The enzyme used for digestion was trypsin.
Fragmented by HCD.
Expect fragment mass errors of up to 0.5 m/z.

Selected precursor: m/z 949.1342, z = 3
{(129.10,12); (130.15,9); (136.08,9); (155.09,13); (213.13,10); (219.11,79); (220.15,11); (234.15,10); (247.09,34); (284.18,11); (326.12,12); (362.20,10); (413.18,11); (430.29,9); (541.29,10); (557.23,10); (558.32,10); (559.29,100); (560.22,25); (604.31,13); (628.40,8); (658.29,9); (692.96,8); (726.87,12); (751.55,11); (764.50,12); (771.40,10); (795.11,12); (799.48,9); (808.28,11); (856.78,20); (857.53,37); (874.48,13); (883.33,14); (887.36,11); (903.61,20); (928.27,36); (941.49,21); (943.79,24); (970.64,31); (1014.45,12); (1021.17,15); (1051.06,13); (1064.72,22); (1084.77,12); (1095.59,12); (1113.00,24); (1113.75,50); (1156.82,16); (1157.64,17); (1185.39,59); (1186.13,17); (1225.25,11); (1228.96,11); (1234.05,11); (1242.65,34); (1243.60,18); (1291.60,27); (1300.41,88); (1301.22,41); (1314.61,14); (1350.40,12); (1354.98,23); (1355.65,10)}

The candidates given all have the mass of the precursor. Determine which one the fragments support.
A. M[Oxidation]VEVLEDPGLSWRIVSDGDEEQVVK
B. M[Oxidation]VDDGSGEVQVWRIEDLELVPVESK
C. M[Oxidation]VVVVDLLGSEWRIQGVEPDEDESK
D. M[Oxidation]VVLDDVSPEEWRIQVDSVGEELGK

M[Oxidation]VDDGSGEVQVWRIEDLELVPVESK, labeled B.

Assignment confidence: very high, 99%
Labelled peaks: 129.10 -> y1-H2O, 219.11 -> a2, 234.15 -> y2, 247.09 -> b2, 362.20 -> b3, 541.29 -> y5-H2O, 559.29 -> y5, 560.22 -> y5+i, 658.29 -> y6, 771.40 -> y7, 795.11 -> b14^2, 970.64 -> y16^2, 1084.77 -> y18^2, 1113.00 -> y19^2, 1156.82 -> y20^2, 1185.39 -> y21^2, 1300.41 -> y23^2, 1350.40 -> b24^2